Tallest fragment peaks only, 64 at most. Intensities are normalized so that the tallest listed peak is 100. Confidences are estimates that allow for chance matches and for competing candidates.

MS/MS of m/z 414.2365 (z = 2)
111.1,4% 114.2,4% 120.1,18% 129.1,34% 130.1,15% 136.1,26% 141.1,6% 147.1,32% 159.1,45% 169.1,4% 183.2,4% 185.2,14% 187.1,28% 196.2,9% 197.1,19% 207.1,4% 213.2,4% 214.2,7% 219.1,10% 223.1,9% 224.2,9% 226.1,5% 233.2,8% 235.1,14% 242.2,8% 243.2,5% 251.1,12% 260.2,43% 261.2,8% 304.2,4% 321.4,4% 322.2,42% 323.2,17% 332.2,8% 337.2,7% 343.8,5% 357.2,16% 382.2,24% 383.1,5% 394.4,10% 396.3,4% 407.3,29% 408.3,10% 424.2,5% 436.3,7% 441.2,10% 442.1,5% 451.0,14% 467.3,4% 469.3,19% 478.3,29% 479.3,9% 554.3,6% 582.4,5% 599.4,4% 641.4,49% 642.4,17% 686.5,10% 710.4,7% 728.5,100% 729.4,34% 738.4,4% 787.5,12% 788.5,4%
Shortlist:
1. VSYAFLK (confident)
Modified residues: none | Calculated mass: 826.4589 Da | Precursor mass error: -0.5 ppm | Matched intensity: 61% | Protein: cellulase (Ccel_0755, B8I7X6) | Species: Ruminiclostridium cellulolyticum | Observed mass: 826.458 Da
Fragment assignments: {"F immonium": 120.1, "y1-H2O+": 129.1, "Y immonium": 136.1, "y1+": 147.1, "a2+": 159.1, "b2-H2O+": 169.1, "b2+": 187.1, "y2-H2O+": 242.2, "y2+": 260.2, "y5++": 321.4, "a3+": 322.2, "b3-H2O+": 332.2, "y3+": 407.3, "y3+ isotope": 408.3, "y4+": 478.3, "y4+ isotope": 479.3, "y5+": 641.4, "y5+ isotope": 642.4, "y6-H2O+": 710.4, "y6+": 728.5, "y6+ isotope": 729.4}

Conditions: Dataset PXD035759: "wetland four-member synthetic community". Conditions of this sample: organism: Ruminiclostridium cellulolyticum + Desulfovibrio vulgaris + Methanospirillum hungatei + Methanosaeta concilii; strain: H10 + Hildenborough + JF-1 + GP6; material: cells (quad-culture cell pellet); medium: modified VM medium with 10 g/L cellulose. Enzymatic digestion was performed using trypsin. Spectra from LTQ Orbitrap Elite, fragmentation method HCD. Fragment m/z values are accurate only to about 0.5.